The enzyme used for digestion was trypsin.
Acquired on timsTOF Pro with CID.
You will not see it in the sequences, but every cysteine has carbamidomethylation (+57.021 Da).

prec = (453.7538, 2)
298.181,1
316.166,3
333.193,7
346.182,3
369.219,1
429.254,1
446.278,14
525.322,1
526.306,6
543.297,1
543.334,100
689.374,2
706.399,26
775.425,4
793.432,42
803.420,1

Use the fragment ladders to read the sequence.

Precursor neutral mass is 905.493 Da (m/z 453.7538, charge state 2+).

The y ions, taken from the C-terminus, build up from water plus a proton (19.018):
y ion 333.193: +314.175 = a gap (could be K + W, in either order)
y ion 446.278: +113.085 = L/I
y ion 543.334: +97.056 = P
y ion 706.399: +163.065 = Y
y ion 793.432: +87.033 = S
Intact peptide (MH+) less the final y ion: 113.07 = L/I

The steps fix LSYPL[314.175 Da], where a mass stands for residues that they leave open. Each L may be isoleucine.

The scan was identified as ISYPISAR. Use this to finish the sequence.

SAR weighs 314.170, for the gap of 314.175.
Peptide mass: 905.497 Da (calculated).

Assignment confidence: 99%
Identified fragments: 298.18 (int(PIS)), 316.17 (y3-NH3), 333.19 (y3), 346.18 (b3-H2O), 369.22 (int(PISA)), 429.25 (y4-NH3), 446.28 (y4), 525.32 (y5-H2O), 526.31 (y5-NH3), 543.33 (y5), 689.37 (y6-NH3), 706.40 (y6), 775.43 (y7-H2O), 793.43 (y7)